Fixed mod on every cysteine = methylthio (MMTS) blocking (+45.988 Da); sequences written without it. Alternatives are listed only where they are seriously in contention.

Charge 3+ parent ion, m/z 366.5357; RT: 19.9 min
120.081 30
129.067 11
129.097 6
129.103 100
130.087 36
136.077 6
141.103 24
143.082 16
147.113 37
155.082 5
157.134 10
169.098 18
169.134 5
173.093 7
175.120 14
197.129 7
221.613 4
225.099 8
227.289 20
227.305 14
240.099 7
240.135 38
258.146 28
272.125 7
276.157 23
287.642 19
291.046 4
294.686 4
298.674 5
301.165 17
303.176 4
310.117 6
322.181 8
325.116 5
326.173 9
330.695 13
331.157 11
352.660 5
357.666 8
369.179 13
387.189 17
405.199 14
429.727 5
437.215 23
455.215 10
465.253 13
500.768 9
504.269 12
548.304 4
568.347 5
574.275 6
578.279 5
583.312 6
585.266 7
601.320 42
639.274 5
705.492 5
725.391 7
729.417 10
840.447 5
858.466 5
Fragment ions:
147.11	y1
276.16	y2
405.20	y3
504.27	y4
601.32	y5
301.17	y5 2+
729.42	y6
858.47	y7
465.25	y8 2+
500.77	y9 2+
169.10	b2
240.14	b3
369.18	b4
129.10	y1-H2O
130.09	y1-NH3
258.15	y2-H2O
387.19	y3-H2O
583.31	y5-H2O
840.45	y7-H2O
141.10	a2
143.08	AA internal
169.13	PV-CO internal
197.13	PV internal
272.13	AAE internal
326.17	PVE internal
455.22	PVEE internal
What it could be:
- PAAEKPVEEK (prob. 90%)
PTMs: none
Formula: C48H80N12O17
Precursor error: +8.0 ppm
Matched intensity: 63%
Bond coverage: 9 of 9
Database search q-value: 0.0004
Species: Arabidopsis thaliana
Precursor neutral mass: 1096.585 Da

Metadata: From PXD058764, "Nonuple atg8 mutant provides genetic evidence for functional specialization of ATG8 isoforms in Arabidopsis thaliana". Origin (species): Arabidopsis thaliana. Recorded for this sample: strain: Col-0; material: seedlings, 7-day-old; extract: streptavidin pull-down of biotinylated proteins, on-bead trypsin digest. The digest was prepared with trypsin. Spectra from Orbitrap Exploris 480, fragmentation method HCD.